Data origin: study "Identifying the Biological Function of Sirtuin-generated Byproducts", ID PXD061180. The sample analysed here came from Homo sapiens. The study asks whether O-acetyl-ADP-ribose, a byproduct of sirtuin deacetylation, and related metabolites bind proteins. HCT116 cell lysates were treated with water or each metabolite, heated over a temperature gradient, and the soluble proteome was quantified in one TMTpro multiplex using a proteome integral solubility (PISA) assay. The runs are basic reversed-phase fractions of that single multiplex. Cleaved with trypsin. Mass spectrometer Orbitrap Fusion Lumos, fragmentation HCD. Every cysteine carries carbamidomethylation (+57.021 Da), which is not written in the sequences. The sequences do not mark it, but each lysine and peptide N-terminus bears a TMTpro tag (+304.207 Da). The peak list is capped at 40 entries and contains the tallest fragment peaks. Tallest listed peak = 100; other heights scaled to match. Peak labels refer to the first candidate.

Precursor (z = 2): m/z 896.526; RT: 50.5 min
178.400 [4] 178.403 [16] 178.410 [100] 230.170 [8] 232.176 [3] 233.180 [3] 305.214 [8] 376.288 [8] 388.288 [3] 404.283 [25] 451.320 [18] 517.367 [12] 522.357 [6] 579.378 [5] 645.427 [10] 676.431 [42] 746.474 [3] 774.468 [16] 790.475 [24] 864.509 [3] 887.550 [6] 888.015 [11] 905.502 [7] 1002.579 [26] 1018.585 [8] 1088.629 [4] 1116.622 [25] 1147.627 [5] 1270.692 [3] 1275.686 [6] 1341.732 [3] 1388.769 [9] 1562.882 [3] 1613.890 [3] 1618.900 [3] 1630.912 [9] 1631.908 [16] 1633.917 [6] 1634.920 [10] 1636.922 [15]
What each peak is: 305.214 is cleaved tag; 376.288 is a1; 404.283 is b1; 451.320 is y1; 517.367 is b2; 522.357 is y2; 579.378 is y3; 645.427 is b3; 676.431 is y4; 746.474 is a4; 774.468 is b4; 790.475 is y5; 887.550 is b5; 888.015 is p-NH3 2+; 905.502 is y6; 1002.579 is b6; 1018.585 is y7; 1088.629 is a7; 1116.622 is b7; 1147.627 is y8; 1270.692 is b9; 1275.686 is y9; 1341.732 is b10; 1388.769 is y10
First choice: VLQELDNPGAK
How sure: near certain
Modified residues: only the fixed ones | Calculated mass: 1791.0387 Da | Explained intensity: 58% | Cleavages seen: 10 of 10 | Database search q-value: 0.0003 | Taxon: Homo sapiens | Precursor neutral mass: 1791.037 Da | Residues the ladder does not order: none